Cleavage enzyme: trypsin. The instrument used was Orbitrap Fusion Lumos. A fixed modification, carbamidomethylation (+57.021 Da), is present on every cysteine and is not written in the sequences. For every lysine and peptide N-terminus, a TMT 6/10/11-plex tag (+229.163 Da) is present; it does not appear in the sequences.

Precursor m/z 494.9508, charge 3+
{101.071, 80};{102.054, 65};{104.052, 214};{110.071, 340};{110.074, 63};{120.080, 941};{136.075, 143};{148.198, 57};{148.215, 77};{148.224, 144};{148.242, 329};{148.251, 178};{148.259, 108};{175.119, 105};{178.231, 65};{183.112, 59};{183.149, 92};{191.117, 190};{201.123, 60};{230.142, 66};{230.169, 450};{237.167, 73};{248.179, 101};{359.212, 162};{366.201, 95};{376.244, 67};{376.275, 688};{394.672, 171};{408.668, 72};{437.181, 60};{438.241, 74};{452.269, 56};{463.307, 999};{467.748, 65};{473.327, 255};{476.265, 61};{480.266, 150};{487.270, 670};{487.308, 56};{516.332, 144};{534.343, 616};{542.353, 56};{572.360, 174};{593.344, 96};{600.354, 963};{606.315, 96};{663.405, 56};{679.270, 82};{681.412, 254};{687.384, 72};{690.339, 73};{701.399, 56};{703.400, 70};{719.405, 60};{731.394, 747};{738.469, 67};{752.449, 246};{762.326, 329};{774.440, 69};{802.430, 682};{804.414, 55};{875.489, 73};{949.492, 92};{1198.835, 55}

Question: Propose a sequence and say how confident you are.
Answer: EQIMAFASK
Confidence: almost certain

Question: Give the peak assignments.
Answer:
| m/z | ion |
|---|---|
| 101.07 | Imm-Q |
| 102.05 | Imm-E |
| 104.05 | Imm-M |
| 120.08 | Imm-F |
| 230.17 | whole tag |
| 359.21 | b1 |
| 376.28 | y1 |
| 463.31 | y2 |
| 487.27 | b2 |
| 516.33 | y3-H2O |
| 534.34 | y3 |
| 572.36 | a3 |
| 600.35 | b3 |
| 663.41 | y4-H2O |
| 681.41 | y4 |
| 703.40 | a4 |
| 731.39 | b4 |
| 752.45 | y5 |
| 774.44 | a5 |
| 802.43 | b5 |
| 949.49 | b6 |

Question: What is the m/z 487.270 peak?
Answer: The signal at m/z 487.270 corresponds to b2, namely the first 2 residues (EQ), charge 1+.

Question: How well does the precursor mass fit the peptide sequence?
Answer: Compared with the calculated m/z (494.9512), the error amounts to -0.8 ppm.